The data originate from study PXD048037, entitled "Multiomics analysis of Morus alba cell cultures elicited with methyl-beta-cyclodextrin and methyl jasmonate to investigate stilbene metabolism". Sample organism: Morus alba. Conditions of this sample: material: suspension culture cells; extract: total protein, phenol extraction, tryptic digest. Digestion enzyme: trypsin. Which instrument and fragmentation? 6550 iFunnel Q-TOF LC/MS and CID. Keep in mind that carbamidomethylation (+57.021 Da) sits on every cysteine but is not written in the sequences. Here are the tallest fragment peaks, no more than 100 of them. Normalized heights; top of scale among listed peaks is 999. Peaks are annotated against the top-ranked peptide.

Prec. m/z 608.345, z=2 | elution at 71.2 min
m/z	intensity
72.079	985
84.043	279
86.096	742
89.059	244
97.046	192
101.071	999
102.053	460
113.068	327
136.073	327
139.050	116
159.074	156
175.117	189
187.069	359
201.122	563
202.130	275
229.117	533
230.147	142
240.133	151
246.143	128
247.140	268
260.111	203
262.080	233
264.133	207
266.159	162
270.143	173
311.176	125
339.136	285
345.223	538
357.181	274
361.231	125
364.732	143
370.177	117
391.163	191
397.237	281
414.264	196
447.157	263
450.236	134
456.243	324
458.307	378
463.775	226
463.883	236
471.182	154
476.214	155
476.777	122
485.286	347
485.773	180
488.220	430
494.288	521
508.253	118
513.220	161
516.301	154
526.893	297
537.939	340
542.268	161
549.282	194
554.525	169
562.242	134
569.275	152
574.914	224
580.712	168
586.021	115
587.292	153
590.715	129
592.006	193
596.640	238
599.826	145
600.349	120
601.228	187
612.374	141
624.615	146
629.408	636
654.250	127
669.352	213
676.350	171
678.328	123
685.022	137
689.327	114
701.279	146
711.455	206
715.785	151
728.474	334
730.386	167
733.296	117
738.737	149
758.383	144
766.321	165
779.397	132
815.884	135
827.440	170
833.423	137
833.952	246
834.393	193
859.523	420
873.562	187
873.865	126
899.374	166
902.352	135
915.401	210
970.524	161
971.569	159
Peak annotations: 101.071 (Imm-Q) | 72.079 (Imm-V) | 86.096 (Imm-L/I) | 629.408 (y5) | 201.122 (a2) | 345.223 (y3) | 229.117 (b2) | 494.288 (y8(2+)) | 488.220 (b4) | 859.523 (y7) | 458.307 (y4) | 728.474 (y6) | 456.243 (b8-NH3(2+)) | 84.043 (Imm-Q-NH3) | 357.181 (b3) | 711.455 (y6-NH3) | 175.117 (y1) | 485.773 (y8-NH3(2+)) | 730.386 (a6) | 471.182 (b4-NH3) | 587.292 (b5) | 569.275 (b5-H2O) | 599.826 (p-NH3(2+)) | 758.383 (b6) | 612.374 (y5-NH3)
Sequences that fit: {"DLQMVK(carb)IGLR": "highly likely"}
Elemental formula: C52H94N16O15S
Calculated monoisotopic mass: 1214.6805 Da